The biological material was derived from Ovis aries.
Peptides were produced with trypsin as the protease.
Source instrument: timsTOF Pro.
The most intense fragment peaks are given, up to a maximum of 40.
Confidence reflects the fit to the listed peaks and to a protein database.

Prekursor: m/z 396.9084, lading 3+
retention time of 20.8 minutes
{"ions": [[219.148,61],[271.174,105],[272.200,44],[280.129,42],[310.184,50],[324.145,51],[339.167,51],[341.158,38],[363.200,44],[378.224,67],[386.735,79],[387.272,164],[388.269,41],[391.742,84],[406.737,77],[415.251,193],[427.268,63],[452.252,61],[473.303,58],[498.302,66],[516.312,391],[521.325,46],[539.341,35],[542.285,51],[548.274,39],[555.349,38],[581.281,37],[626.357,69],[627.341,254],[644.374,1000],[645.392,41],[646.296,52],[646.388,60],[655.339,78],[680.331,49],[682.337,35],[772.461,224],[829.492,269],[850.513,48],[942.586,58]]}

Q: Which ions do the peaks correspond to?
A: 219.148 [a2], 271.174 [y2-17], 378.224 [y6-17^2+], 386.735 [y6^2+], 387.272 [y3], 406.737 [y7-17^2+], 415.251 [y7^2+], 427.268 [int LGKQ], 498.302 [y4-18], 516.312 [y4], 521.325 [y9^2+], 626.357 [y5-18], 627.341 [y5-17], 644.374 [y5], 772.461 [y6], 829.492 [y7], 942.586 [y8]

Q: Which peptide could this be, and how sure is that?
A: FVLGKQEVIR
Certainty: near certain, 99%

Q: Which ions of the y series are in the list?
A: y3, y4, y5, y6, y7, y8 and y9.

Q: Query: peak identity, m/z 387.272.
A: At m/z 387.272: y3, corresponding to the last 3 residues (VIR), charge 1+.